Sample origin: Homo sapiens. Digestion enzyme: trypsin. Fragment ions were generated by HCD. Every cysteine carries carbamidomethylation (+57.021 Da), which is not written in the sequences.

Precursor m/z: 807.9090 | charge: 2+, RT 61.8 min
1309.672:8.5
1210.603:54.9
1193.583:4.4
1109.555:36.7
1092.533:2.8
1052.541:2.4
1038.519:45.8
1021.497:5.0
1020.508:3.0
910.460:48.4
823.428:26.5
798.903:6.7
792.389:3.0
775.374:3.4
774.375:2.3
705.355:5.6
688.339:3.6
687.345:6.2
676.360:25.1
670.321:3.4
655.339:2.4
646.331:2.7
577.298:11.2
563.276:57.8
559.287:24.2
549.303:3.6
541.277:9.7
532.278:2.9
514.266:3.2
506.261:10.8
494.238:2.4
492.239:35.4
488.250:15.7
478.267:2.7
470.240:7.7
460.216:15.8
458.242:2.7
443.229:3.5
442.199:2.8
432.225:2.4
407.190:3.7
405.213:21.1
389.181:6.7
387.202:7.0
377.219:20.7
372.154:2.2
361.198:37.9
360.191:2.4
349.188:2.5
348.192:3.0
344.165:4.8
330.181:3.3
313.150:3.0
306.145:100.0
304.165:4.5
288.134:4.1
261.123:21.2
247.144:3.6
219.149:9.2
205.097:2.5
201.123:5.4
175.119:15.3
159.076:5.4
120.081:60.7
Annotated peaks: 175.12 is y_1 +R | 361.20 is y_2 +W | 492.24 is y_3 +M | 563.28 is y_4 +A | 676.36 is y_5 +I | 823.43 is y_6 +F | 910.46 is y_7 +S | 1038.52 is y_8 +Q | 1109.56 is y_9 +A | 1210.60 is y_10 +T | 1309.67 is y_11 +V | 655.34 is y_11^2 | 159.08 is b_2 +TG | 306.15 is b_3 +F | 405.21 is b_4 +V | 506.26 is b_5 +T | 577.30 is b_6 +A | 705.36 is b_7 +Q | 792.39 is b_8 +S | 1052.54 is b_10 +FI | 1020.51 is y_8-H2O | 1021.50 is y_8-NH3 | 1092.53 is y_9-NH3 | 1193.58 is y_10-NH3 | 646.33 is y_11-H2O^2 | 288.13 is b_3-H2O | 387.20 is b_4-H2O | 488.25 is b_5-H2O | 559.29 is b_6-H2O | 687.35 is b_7-H2O | 774.38 is b_8-H2O | 377.22 is a_4 | 478.27 is a_5 | 549.30 is a_6 | 798.90 is parent-H2O^2 | 201.12 is VT internal | 205.10 is GF internal | 219.15 is FV-CO internal | 247.14 is FV internal | 304.17 is GFV internal | 330.18 is FVT-H2O internal | 348.19 is FVT internal | 120.08 is immonium F
Peptide candidates: {"TGFVTAQSFIAMWR": 0.99}
Chemical formula: C75H111N19O19S; Monoisotopic mass: 1613.8024 Da; Mass error: +0.6 ppm; Matched intensity: 87%; Cleavages seen: 12 of 13; From protein: Serine/threonine-protein phosphatase 2A regulatory subunit B'' subunit alpha (PPP2R3A, Q06190)